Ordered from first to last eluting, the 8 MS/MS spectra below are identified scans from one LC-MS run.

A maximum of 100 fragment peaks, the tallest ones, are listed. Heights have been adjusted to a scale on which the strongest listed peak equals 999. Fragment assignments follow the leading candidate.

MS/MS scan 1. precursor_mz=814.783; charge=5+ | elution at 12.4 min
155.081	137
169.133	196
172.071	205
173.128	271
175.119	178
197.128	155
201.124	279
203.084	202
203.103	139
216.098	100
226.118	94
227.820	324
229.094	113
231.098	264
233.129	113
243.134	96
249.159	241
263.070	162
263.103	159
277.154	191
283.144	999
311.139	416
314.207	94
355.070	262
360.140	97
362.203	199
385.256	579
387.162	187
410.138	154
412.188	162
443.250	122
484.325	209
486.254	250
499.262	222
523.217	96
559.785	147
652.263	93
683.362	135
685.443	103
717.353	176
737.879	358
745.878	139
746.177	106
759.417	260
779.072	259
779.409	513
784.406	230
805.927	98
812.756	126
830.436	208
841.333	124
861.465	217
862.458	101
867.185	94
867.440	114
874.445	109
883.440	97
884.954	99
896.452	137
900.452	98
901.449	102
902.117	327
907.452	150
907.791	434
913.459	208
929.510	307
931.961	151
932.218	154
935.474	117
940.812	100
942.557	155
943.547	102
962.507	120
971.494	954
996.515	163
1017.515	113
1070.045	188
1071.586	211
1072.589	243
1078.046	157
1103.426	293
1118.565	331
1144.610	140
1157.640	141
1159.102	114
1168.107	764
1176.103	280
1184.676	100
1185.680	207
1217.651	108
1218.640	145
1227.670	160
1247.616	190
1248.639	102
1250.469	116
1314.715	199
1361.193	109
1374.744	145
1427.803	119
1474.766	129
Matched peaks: 362.203 -> y3, 499.262 -> y4, 759.417 -> y6, 874.445 -> y7, 971.494 -> y8, 486.254 -> y8 2+, 1118.565 -> y9, 559.785 -> y9 2+, 1474.766 -> y12, 737.879 -> y12 2+, 996.515 -> y16 2+, 1070.045 -> y17 2+, 1168.107 -> y19 2+, 779.072 -> y19 3+, 1218.640 -> y20 2+, 812.756 -> y20 3+, 1361.193 -> y23 2+, 907.791 -> y23 3+, 940.812 -> y24 3+, 311.139 -> b2, 412.188 -> b3, 841.333 -> b7, 1103.426 -> b9, 1250.469 -> b10, 1159.102 -> y19-H2O 2+, 523.217 -> b4-H2O, 652.263 -> b5-H2O, 283.144 -> a2, 360.140 -> internal-TEE, 387.162 -> internal-GNNT, 410.138 -> internal-FDM(+15.99), 779.409 -> y19 3+ isotope
Ranked matches: {"FYTEEGNFDM(+15.99)VGNNTPVFFVRDPMKFPDFIHSQK": "99%"}
Looks chimeric with: GPVFANIVIADEINR (2+, m/z 814.44): 155.081 -> b2, 175.119 -> y1, 717.353 -> y6, 830.436 -> y7, 929.510 -> y8, 1227.670 -> y11, 1374.744 -> y12

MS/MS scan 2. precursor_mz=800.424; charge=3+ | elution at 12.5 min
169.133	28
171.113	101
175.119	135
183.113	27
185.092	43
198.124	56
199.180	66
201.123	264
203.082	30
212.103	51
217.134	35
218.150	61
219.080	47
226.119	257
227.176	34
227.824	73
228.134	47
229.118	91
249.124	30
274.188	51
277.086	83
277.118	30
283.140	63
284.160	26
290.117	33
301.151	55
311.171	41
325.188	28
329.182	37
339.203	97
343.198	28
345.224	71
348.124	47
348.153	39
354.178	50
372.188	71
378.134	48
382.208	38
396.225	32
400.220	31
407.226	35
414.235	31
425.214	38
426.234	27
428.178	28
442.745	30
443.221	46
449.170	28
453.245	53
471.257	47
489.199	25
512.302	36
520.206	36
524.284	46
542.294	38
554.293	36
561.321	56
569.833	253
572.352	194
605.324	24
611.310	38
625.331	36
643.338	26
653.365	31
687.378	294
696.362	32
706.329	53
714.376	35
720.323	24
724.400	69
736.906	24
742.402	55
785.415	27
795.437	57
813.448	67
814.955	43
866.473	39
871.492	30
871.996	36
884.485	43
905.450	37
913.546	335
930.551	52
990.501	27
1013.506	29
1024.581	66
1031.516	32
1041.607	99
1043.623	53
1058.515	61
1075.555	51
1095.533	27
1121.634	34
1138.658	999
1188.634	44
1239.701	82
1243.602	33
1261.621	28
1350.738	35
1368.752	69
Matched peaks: 175.119 -> y1, 274.188 -> y2, 345.224 -> y3, 572.352 -> y5, 687.378 -> y6, 913.546 -> y8, 1041.607 -> y9, 1138.658 -> y10, 569.833 -> y10 2+, 1239.701 -> y11, 1368.752 -> y12, 171.113 -> b2, 228.134 -> b3, 329.182 -> b4, 400.220 -> b5, 471.257 -> b6, 542.294 -> b7, 742.402 -> b9, 813.448 -> b10, 884.485 -> b11, 1031.516 -> b12, 1261.621 -> b14, 1024.581 -> y9-NH3, 512.302 -> y9-H2O 2+, 1121.634 -> y10-NH3, 561.321 -> y10-NH3 2+, 1350.738 -> y12-H2O, 311.171 -> b4-H2O, 382.208 -> b5-H2O, 453.245 -> b6-H2O, 524.284 -> b7-H2O, 611.310 -> b8-H2O, 724.400 -> b9-H2O, 795.437 -> b10-H2O, 866.473 -> b11-H2O, 1013.506 -> b12-H2O, 1243.602 -> b14-H2O, 183.113 -> internal-SL-H2O, 198.124 -> internal-PQ-CO, 199.180 -> internal-LI-CO, 201.123 -> internal-SL, 219.080 -> internal-AM(+15.99), 226.119 -> internal-PQ, 227.176 -> internal-LI, 229.118 -> internal-ID, 277.086 -> internal-M(+15.99)E, 290.117 -> internal-AAM(+15.99), 301.151 -> internal-AGTA, 339.203 -> internal-PQL, 343.198 -> internal-AASL, 348.124 -> internal-AM(+15.99)E, 378.134 -> internal-M(+15.99)ET, 449.170 -> internal-AM(+15.99)ET
Ranked matches: {"VAGTAAASLAAM(+15.99)ETPQLIDNLAVR": "99%"}

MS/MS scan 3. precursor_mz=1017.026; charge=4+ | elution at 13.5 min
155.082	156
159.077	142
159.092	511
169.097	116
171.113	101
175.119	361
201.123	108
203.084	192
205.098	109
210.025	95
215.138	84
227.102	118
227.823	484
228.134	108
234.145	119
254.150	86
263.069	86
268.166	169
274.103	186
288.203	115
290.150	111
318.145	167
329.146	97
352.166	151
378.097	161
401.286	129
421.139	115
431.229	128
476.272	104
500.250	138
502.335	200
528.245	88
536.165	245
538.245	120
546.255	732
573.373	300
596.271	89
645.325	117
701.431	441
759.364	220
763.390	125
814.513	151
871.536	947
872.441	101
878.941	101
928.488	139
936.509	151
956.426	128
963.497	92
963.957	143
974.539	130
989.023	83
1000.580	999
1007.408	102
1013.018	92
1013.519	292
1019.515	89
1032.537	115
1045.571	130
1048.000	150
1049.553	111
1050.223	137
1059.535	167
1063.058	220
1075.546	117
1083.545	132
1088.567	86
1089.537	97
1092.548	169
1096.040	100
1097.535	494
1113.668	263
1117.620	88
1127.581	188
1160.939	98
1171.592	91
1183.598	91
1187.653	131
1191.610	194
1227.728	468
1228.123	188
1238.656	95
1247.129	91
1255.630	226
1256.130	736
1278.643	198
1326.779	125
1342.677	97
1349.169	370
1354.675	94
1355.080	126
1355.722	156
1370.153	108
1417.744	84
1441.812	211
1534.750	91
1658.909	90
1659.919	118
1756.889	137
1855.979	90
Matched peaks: 175.119 -> y1, 288.203 -> y2, 401.286 -> y3, 502.335 -> y4, 573.373 -> y5, 701.431 -> y6, 814.513 -> y7, 871.536 -> y8, 1000.580 -> y9, 1113.668 -> y10, 1326.779 -> y12, 1441.812 -> y13, 936.509 -> y17 2+, 159.077 -> b2, 274.103 -> b3, 421.139 -> b4, 536.165 -> b5, 1007.408 -> b9, 963.957 -> b19 2+, 1048.000 -> b21 2+, 1097.535 -> b22 2+, 1370.153 -> b27 2+, 1117.620 -> y21-H2O 2+, 254.150 -> internal-VPG, 268.166 -> internal-PAV, 318.145 -> internal-PGY, 329.146 -> internal-DVN, 378.097 -> internal-DM(+15.99)D, 431.229 -> internal-PGYL, 546.255 -> internal-PGYLD, 645.325 -> internal-PGYLDV
Ranked matches: {"SADM(+15.99)DPFQVAAAGGHKDVLPAVPGYLDVNLEGLQATLLR": "99%"}

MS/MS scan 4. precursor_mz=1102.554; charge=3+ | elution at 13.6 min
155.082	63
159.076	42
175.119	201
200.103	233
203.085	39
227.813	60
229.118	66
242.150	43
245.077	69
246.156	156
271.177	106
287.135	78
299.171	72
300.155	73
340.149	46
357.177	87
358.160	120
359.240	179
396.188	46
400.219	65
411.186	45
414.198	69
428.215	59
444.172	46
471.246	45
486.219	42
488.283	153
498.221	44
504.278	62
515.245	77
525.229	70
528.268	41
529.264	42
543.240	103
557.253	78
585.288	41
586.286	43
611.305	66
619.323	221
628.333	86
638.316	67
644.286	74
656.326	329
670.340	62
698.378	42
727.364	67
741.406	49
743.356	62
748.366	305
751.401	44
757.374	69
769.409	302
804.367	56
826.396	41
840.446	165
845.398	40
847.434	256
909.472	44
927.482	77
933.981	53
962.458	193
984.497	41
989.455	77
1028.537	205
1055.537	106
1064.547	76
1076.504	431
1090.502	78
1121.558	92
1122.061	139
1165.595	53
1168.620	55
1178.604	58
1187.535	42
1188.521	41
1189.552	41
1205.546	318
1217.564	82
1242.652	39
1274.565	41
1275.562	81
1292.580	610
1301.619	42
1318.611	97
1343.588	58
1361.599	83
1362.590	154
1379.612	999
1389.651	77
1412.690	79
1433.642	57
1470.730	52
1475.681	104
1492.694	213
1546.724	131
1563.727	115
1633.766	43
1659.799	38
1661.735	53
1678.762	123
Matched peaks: 175.119 -> y1, 504.278 -> y4, 1028.537 -> y9, 1165.595 -> y10, 1470.730 -> y13, 933.981 -> y16 2+, 1121.558 -> y19 2+, 203.085 -> b2, 1064.547 -> b9, 287.135 -> y2-NH3, 727.364 -> y13-NH3 2+, 1122.061 -> y19 2+ isotope
Ranked matches: {"AMYDQTLKLPFMPLWSFAHPQAIDLSER": "90%"}

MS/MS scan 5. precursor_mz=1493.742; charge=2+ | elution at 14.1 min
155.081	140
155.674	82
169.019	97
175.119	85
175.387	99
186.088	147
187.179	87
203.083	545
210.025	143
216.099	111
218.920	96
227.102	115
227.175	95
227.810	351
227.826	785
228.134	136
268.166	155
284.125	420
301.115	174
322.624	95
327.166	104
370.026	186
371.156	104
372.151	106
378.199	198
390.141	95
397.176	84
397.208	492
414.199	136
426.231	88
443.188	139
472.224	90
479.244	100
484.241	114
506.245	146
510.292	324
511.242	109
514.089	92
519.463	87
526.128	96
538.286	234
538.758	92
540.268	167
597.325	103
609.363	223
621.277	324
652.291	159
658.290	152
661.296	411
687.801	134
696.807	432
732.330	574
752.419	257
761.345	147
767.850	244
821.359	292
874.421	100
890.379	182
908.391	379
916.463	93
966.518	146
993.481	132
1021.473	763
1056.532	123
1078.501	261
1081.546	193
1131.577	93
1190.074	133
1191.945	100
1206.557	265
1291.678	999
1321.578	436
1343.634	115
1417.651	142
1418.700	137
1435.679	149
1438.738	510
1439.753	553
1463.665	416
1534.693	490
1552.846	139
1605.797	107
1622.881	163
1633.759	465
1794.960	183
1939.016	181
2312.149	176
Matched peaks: 538.286 -> y4, 752.419 -> y6, 966.518 -> y8, 1081.546 -> y9, 1291.678 -> y11, 1438.738 -> y12, 1622.881 -> y14, 1794.960 -> y16, 1939.016 -> y18, 2312.149 -> y21, 1435.679 -> b15, 155.081 -> b2-H2O, 268.166 -> b3-H2O, 658.290 -> b7-NH3, 1417.651 -> b15-H2O, 1439.753 -> y12 isotope
Ranked matches: {"ATIGNMSPEFGSTAAIFPIDDVTIDYLK": "90%"}

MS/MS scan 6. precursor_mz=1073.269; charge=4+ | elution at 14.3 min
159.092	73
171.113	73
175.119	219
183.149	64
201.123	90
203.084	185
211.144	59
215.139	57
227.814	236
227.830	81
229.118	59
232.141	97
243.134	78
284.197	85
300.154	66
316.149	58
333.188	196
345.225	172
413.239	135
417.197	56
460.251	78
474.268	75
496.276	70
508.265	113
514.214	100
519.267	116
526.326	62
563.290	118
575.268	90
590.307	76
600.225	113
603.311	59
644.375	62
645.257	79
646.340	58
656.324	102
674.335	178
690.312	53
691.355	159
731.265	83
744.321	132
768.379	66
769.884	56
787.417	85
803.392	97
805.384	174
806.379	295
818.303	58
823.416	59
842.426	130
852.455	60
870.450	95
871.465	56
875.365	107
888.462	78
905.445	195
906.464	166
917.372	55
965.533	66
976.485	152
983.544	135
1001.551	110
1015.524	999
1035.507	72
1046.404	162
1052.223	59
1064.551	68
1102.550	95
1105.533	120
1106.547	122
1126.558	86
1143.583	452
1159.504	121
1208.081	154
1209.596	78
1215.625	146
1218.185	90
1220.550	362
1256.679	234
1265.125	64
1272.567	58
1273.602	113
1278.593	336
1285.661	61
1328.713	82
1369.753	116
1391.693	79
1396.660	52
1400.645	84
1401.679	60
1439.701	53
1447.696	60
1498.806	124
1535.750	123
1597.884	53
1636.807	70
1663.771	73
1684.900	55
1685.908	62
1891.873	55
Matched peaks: 175.119 -> y1, 345.225 -> y3, 474.268 -> y4, 603.311 -> y5, 805.384 -> y7, 1015.524 -> y9, 508.265 -> y9 2+, 1143.583 -> y10, 1256.679 -> y11, 1369.753 -> y12, 1498.806 -> y13, 1597.884 -> y14, 1684.900 -> y15, 1208.081 -> y22 2+, 1273.602 -> y23 2+, 417.197 -> b4, 575.268 -> b6, 674.335 -> b7, 787.417 -> b8, 888.462 -> b9, 1001.551 -> b10, 1126.558 -> y10-NH3, 563.290 -> y10-H2O 2+, 656.324 -> b7-H2O, 870.450 -> b9-H2O, 983.544 -> b10-H2O, 646.340 -> a7, 300.154 -> internal-EGL, 316.149 -> internal-TDV, 514.214 -> internal-PEGTE, 600.225 -> internal-PGDNTD, 645.257 -> internal-PEGTEM, 1685.908 -> y15 isotope
Ranked matches: {"TTDVTGVITLPEGTEMVMPGDNTDMSVELIQPIAMEEGLR": "99%"}
Looks chimeric with: AVLELGGSDPYIILDTDNLDEAVDTAWGTR (3+, m/z 1073.86): 171.113 -> b2, 284.197 -> b3, 333.188 -> y3, 413.239 -> b4, 519.267 -> y4, 526.326 -> b5, 590.307 -> y5, 691.355 -> y6, 806.379 -> y7, 842.426 -> b9, 905.445 -> y8, 976.485 -> y9, 1102.550 -> b11, 1105.533 -> y10, 1215.625 -> b12, 1220.550 -> y11, 1328.713 -> b13, 1891.873 -> y17

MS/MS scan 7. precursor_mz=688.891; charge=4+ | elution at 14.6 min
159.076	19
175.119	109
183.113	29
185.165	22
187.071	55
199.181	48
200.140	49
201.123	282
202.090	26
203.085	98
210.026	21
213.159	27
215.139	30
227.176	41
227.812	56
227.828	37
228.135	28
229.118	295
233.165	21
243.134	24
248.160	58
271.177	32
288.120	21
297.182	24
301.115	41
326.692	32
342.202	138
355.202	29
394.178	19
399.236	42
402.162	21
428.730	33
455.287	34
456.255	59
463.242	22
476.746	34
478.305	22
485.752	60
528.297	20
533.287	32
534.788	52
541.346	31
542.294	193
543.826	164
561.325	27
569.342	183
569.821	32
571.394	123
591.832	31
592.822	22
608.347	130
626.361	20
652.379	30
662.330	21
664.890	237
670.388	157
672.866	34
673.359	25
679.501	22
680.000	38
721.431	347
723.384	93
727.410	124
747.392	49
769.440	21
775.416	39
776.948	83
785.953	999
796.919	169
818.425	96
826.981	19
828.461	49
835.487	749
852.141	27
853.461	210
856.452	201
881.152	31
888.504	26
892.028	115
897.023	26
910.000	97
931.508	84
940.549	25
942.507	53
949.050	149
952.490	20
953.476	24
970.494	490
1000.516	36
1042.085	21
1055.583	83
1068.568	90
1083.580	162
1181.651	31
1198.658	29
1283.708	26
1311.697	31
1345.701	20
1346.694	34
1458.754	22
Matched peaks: 175.119 -> y1, 571.394 -> y5, 478.305 -> y8 2+, 543.826 -> y9 2+, 608.347 -> y10 2+, 664.890 -> y11 2+, 721.431 -> y12 2+, 785.953 -> y13 2+, 835.487 -> y14 2+, 892.028 -> y15 2+, 949.050 -> y16 2+, 1042.085 -> y18 2+, 828.461 -> y22 3+, 399.236 -> b3, 456.255 -> b4, 569.342 -> b5, 670.388 -> b6, 727.410 -> b7, 856.452 -> b8, 428.730 -> b8 2+, 970.494 -> b9, 485.752 -> b9 2+, 1083.580 -> b10, 542.294 -> b10 2+, 591.832 -> b11 2+, 1311.697 -> b12, 769.440 -> b14 2+, 271.177 -> y2-NH3, 1198.658 -> y10-NH3, 776.948 -> y13-H2O 2+, 826.981 -> y14-NH3 2+, 652.379 -> b6-H2O, 326.692 -> b6-H2O 2+, 355.202 -> b7-H2O 2+, 952.490 -> b9-H2O, 953.476 -> b9-NH3, 476.746 -> b9-H2O 2+, 533.287 -> b10-H2O 2+, 541.346 -> a5, 942.507 -> a9, 1055.583 -> a10, 159.076 -> internal-TG, 185.165 -> internal-LV-CO, 187.071 -> internal-EG, 199.181 -> internal-LL-CO, 200.140 -> internal-NL-CO, 201.123 -> internal-VE-CO, 213.159 -> internal-LV, 215.139 -> internal-LT, 227.176 -> internal-LL, 228.135 -> internal-NL, 229.118 -> internal-VE, 243.134 -> internal-LE, 288.120 -> internal-TGE, 301.115 -> internal-GEN, 342.202 -> internal-LVE, 402.162 -> internal-TGEN, 455.287 -> internal-LVEL
Ranked matches: {"RLEGLTGENLVELLEMRLDALVLR": "99%"}

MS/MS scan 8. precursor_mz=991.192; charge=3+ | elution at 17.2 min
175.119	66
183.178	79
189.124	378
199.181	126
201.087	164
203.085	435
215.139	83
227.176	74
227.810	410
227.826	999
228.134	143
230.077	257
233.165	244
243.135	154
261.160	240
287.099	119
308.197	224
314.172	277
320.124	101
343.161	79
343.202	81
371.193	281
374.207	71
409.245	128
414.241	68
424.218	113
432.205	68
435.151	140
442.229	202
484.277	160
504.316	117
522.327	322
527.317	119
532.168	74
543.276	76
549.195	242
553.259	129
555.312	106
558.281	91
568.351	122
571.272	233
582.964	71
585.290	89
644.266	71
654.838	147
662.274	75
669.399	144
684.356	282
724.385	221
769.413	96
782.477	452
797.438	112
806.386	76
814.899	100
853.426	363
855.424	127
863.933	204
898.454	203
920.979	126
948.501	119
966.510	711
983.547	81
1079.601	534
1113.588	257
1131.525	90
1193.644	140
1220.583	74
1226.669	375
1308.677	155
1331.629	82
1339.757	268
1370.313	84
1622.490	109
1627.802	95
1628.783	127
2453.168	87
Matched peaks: 189.124 -> y2, 261.160 -> b2, 568.351 -> b5, 669.399 -> b6, 782.477 -> b7, 1113.588 -> b10, 1226.669 -> b11, 1339.757 -> b12, 484.277 -> y5-H2O, 233.165 -> a2
Ranked matches: {"FLPPLTISDELLNDGFDVIEAGLAEILG": "90%"}

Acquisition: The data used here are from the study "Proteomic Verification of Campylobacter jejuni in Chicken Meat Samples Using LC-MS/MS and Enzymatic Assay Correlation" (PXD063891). Colonies lysed in urea or SDS loading buffer with heat, short SDS-PAGE stacking into one band, in-gel trypsin digestion, desalting; nanoLC C18 20-min gradient, Orbitrap Exploris 240 positive mode DDA. Sample conditions: material: bacterial colonies isolated from retail chicken meat; medium: selective agar, microaerobic, 37 °C; extract: whole-cell lysate, in-gel trypsin digest. Protein digestion was performed with trypsin. Instrument | Orbitrap Exploris 240.